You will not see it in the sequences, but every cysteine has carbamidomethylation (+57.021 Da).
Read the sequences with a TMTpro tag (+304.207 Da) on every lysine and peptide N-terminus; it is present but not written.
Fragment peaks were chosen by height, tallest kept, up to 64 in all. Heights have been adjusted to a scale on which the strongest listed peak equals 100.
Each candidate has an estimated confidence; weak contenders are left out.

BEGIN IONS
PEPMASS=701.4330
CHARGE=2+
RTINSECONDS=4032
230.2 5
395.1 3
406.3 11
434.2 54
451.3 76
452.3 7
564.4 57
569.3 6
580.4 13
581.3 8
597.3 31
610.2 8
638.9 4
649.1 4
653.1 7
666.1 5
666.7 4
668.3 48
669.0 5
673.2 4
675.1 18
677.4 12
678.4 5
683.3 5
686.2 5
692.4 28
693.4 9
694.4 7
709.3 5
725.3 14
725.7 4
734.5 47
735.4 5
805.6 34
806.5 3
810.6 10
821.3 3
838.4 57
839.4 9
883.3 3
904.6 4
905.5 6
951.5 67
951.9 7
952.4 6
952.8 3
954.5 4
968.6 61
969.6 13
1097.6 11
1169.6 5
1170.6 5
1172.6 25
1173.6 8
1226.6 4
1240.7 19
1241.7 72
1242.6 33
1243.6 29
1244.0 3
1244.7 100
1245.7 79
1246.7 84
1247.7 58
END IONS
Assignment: EYAGIIK (0.99)
Molecular formula: C53[13C]14H110N10[15N]4O17; Monoisotopic mass: 1400.8524 Da; Mass error: -0.7 ppm; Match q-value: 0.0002; From protein: Exopolyphosphatase (KY5_3290c, A0A291Q9R7); Protein positions: 64-70; Protein's organism: Streptomyces formicae; Order taken from the database: none
Interpreted peaks:
mz,ion
406.3,a1
434.2,b1
451.3,y1
452.3,y1 M+1
564.4,y2
569.3,a2
597.3,b2
668.3,b3
677.4,y3
678.4,y3 M+1
692.4,prec-H2O^2
725.3,b4
734.5,y4
735.4,y4 M+1
805.6,y5
806.5,y5 M+1
838.4,b5
839.4,b5 M+1
951.5,b6
968.6,y6
969.6,y6 M+1

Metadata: The sample was taken from Streptomyces formicae. Digestion of the proteins employed trypsin. MS instrument: Orbitrap Eclipse | fragmentation: CID. The fragment scans are low resolution (about ±0.5 m/z).